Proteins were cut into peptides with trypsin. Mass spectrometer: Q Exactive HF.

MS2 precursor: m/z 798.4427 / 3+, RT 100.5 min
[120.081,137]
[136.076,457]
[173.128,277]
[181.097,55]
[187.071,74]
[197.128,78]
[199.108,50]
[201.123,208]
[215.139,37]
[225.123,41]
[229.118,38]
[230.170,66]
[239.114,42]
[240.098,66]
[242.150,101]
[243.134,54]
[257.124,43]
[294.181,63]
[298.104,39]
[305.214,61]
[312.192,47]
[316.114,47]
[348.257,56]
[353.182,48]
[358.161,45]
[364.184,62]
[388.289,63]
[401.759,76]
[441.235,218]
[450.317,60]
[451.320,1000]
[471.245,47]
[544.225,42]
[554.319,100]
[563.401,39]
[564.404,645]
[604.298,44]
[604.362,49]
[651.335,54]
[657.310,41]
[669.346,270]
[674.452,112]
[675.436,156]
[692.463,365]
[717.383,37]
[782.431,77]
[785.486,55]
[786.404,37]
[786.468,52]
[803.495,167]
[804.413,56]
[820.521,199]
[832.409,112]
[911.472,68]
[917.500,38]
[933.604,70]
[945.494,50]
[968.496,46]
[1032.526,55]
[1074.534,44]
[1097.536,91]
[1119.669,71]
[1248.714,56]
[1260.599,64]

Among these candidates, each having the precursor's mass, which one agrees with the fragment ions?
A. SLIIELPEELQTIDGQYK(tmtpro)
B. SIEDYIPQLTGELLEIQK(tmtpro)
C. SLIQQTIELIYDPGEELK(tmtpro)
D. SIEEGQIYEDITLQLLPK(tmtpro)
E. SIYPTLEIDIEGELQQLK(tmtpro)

Option E: SIYPTLEIDIEGELQQLK(tmtpro).

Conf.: 0.99
Interpreted peaks:
  451.32 y1
  564.40 y2
  692.46 y3
  820.52 y4
  933.60 y5
  1119.67 y7
  1248.71 y8
  201.12 b2
  364.18 b3
  804.41 b7
  917.50 b8
  1032.53 b9
  674.45 y3-H2O
  675.44 y3-NH3
  803.50 y4-NH3
  786.40 b7-H2O
  173.13 a2
  181.10 PT-H2O internal
  187.07 EG internal
  197.13 TL-H2O internal
  199.11 PT internal
  215.14 TL internal
  225.12 LE-H2O internal
  229.12 ID internal
  242.15 LQ internal
  243.13 LE internal
  257.12 QQ internal
  294.18 PTL-H2O internal
  298.10 EGE-H2O internal
  312.19 PTL internal
  316.11 EGE internal
  358.16 EID internal
  441.24 PTLE internal
  471.25 LEID internal
  554.32 PTLEI internal
  669.35 PTLEID internal
  136.08 Y immonium
  305.21 tag ion